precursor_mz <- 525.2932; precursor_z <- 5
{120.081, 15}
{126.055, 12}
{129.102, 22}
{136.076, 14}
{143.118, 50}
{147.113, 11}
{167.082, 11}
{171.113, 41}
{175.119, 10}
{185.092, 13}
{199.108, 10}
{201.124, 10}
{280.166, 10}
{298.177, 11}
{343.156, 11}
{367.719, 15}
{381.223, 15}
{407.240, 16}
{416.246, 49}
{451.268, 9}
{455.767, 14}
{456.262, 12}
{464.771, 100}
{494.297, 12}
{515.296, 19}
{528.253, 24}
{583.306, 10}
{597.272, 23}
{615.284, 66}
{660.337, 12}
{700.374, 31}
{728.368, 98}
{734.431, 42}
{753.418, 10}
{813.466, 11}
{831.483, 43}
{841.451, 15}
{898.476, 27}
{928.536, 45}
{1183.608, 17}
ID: RAQGDSLLGLGDPSLLTPPPGAKPHK
Conf.: fairly high, 90%
Modified residues: none
Elemental formula: C116H192N34O35
Bond coverage: 12 of 25
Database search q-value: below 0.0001
From protein: Zinc finger protein 629 (ZNF629, Q9UEG4)
Residues: 545-570
Precursor neutral mass: 2621.430 Da
Residues the ladder does not order: R1-D5, L10-D12, P13-L16, P20-K23, P24-H25
Peak assignments: y9 2+ 464.77, b7 728.37, b6 615.28, internal LG-CO 143.12, y8 2+ 416.25, y9 928.54, y8 831.48, y7 734.43, internal LG 171.11, a7 700.37, b9 898.48, b5 528.25, b6-H2O 597.27, y1-H2O 129.10, y10 2+ 515.30, b12 1183.61, b8 841.45, y3 381.22, y7 2+ 367.72, internal PS 185.09, y9-NH3 2+ 456.26, y1 147.11, internal PS-H2O 167.08, internal PSL 298.18, internal TP 199.11, internal PSL-H2O 280.17, internal SL 201.12, b12-H2O 2+ 583.31, internal PPGAK 451.27

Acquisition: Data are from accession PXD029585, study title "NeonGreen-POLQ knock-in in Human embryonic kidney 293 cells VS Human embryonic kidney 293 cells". Sample: Homo sapiens. Pull-down of endogenously NeonGreen-tagged DNA polymerase theta (Polθ) from nuclear extracts of HEK-293T knock-in cells to identify its binding partners, compared with the same beads incubated in extracts of untagged parental HEK cells. The study addresses how Polθ repairs DNA double-strand breaks in mitosis and interacts with homologous recombination proteins; three independent experiments were analysed. The sample was digested using trypsin. Instrument: Orbitrap Exploris 480; fragmentation: HCD.